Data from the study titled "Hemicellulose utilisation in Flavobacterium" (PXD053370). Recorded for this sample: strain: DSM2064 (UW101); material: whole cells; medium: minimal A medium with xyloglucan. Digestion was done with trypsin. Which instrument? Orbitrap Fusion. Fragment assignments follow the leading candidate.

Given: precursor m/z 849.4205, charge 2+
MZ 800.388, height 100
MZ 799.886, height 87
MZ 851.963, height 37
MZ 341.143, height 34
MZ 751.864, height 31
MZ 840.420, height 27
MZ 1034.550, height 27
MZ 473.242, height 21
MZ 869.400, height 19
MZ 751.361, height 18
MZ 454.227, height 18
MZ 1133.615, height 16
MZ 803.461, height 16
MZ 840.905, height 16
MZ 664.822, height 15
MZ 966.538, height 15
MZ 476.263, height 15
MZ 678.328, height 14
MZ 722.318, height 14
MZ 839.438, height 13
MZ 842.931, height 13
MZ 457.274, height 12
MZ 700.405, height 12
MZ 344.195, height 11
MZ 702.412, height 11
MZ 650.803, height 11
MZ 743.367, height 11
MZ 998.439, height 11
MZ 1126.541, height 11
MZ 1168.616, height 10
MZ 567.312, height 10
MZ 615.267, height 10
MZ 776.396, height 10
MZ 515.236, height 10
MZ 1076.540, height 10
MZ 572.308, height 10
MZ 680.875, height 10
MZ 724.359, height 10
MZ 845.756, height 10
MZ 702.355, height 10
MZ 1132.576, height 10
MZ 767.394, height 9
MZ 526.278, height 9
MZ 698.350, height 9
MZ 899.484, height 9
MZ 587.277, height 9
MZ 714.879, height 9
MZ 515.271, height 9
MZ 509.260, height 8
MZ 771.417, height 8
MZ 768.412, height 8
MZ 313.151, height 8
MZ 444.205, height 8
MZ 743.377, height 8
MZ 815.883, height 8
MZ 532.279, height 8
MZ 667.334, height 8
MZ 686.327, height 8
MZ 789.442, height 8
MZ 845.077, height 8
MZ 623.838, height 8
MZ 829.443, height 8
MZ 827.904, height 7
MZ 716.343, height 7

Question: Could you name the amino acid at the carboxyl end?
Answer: Arginine (R).

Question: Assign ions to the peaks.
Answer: y13²⁺ iso1 at 800.39; y13²⁺ at 799.89; y12²⁺ iso1 at 751.86; p-H2O²⁺ at 840.42; y7 at 869.40; y12²⁺ at 751.36; p-NH3²⁺ at 840.91; y4 at 476.26; b4 at 457.27; b6 at 700.41; b3 at 344.20; y8 at 998.44; y9 at 1126.54; b5 at 572.31; b7 at 829.44

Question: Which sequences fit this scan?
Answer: VPFLDKEFMDVAMR
Confidence: 99%
Close rivals: none close

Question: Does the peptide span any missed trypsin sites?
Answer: Yes; the enzyme missed 1, after K6.

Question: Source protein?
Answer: asparagine synthase (glutamine-hydrolyzing) (UN65_05655, A0AAI8CH81, Flavobacterium columnare), residues 402 to 415; the same sequence is also encoded elsewhere (other genes: 3).